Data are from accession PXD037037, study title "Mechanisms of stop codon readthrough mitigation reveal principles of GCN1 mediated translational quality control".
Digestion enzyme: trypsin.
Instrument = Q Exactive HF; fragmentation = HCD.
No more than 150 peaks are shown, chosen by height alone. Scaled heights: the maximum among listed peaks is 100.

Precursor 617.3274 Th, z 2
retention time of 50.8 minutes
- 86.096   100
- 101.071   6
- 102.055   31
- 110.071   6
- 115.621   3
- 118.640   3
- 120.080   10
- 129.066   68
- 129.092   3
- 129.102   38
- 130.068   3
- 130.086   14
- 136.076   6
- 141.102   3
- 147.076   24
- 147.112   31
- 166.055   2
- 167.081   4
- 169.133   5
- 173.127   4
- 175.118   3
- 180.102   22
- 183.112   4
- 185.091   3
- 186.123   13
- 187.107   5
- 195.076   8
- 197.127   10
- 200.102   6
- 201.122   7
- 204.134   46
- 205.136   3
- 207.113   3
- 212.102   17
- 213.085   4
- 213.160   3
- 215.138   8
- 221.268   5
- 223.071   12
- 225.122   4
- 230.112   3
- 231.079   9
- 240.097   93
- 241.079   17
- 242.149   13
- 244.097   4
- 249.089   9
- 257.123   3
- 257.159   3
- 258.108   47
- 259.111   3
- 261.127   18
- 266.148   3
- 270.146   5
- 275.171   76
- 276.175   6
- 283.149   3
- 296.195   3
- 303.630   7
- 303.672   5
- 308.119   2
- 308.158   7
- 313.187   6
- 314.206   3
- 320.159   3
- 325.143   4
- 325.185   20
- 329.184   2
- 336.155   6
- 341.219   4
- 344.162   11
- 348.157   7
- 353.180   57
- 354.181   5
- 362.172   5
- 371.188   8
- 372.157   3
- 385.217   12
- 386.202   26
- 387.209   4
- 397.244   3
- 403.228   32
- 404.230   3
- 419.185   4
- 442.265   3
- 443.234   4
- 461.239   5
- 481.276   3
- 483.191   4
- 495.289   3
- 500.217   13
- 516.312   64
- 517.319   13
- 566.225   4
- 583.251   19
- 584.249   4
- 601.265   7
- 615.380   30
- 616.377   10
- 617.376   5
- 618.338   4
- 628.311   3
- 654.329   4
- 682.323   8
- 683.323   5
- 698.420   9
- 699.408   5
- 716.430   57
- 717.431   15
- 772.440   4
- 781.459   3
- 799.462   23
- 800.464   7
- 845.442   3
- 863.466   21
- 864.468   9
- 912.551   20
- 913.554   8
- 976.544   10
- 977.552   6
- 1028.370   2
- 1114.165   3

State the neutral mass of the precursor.
First m/z − 1.00728, then × 2: 1232.640 Da.

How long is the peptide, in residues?
Length: 11 residues.

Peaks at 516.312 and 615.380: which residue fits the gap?
The difference is 99.068, which corresponds to valine (V), residue mass 99.068.

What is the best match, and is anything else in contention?
- EQLM(ox)TVLQAGK - 99%

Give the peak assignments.
imm L/I = 86.096, imm Q = 101.071, a1+ = 102.055, int. AG = 129.066, y1-H2O+ = 129.102, int. AG isotope = 130.068, y1-NH3+ = 130.086, y1+ = 147.112, int. TV-CO = 173.127, int. TV-H2O = 183.112, y2-H2O+ = 186.123, y2-NH3+ = 187.107, int. QA = 200.102, int. TV = 201.122, y2+ = 204.134, y2+ isotope = 205.136, int. VL = 213.160, a2+ = 230.112, int. M(ox)T-H2O = 231.079, b2-H2O+ = 240.097, b2-NH3+ = 241.079, int. QL = 242.149, int. M(ox)T = 249.089, int. QAG = 257.123, y3-H2O+ = 257.159, b2+ = 258.108, b2+ isotope = 259.111, int. LM(ox) = 261.127, y3+ = 275.171, y3+ isotope = 276.175, int. TVL-H2O = 296.195, int. LQA = 313.187, int. TVL = 314.206, int. VLQ = 341.219, int. LM(ox)T-H2O = 344.162, int. M(ox)TV = 348.157, b3-H2O+ = 353.180, b3-H2O+ isotope = 354.181, int. LM(ox)T = 362.172, b3+ = 371.188, y4-H2O+ = 385.217, y4-NH3+ = 386.202, y4-NH3+ isotope = 387.209, y4+ = 403.228, y4+ isotope = 404.230, int. TVLQ = 442.265, int. LM(ox)TV = 461.239, b4-H2O+ = 500.217, y5+ = 516.312, y5+ isotope = 517.319, b5-H2O+ = 601.265, y6+ = 615.380, y6+ isotope = 616.377, y6+ 2nd isotope = 617.376, y7-H2O+ = 698.420, y7-NH3+ = 699.408, y7+ = 716.430, y7+ isotope = 717.431, y8-CH4SO+ = 799.462, y8-CH4SO+ isotope = 800.464, y8+ = 863.466, y8+ isotope = 864.468, y9-CH4SO+ = 912.551, y9-CH4SO+ isotope = 913.554, y9+ = 976.544, y9+ isotope = 977.552

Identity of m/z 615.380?
Ion y6+ is the peak at m/z 615.380: the last 6 residues (VLQAGK), charge 1+.